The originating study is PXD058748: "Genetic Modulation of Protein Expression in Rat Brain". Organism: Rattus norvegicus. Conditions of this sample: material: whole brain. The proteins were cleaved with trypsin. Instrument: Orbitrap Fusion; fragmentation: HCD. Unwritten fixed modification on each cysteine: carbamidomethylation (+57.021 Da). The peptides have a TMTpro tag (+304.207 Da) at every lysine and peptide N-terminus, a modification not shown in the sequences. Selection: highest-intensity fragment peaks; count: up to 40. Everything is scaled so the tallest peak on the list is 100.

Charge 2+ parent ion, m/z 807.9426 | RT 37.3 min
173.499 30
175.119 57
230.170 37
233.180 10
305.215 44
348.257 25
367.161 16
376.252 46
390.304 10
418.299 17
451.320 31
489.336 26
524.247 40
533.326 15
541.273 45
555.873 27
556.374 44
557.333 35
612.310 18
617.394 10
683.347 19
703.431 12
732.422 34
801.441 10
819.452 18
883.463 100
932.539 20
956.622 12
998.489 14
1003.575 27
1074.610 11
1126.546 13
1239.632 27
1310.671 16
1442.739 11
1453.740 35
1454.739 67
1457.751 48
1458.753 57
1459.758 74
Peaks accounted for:
y_9 883.463
y_1 175.119
b_1 376.252
y_5 541.273
cleaved tag 305.215
y_5-NH3 524.247
b_4 732.422
b_7 1003.575
y_12 1239.632
b_2 489.336
a_1 348.257
b_6 932.539
y_7 683.347
y_6 612.310
b_5 819.452
internal PGPD 367.161
y_10 998.489
y_11 1126.546
b_8 1074.610
b_3 617.394
b_5-H2O 801.441
Top candidate: ALQDSLAAPGPDR (high, 99%)
Monoisotopic mass: 1613.8698 Da
Mass error: +0.5 ppm
Explained intensity: 51%
Bond coverage: 9 of 12
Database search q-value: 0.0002
Precursor neutral mass: 1613.871 Da
Order not shown by the fragments: P9-D12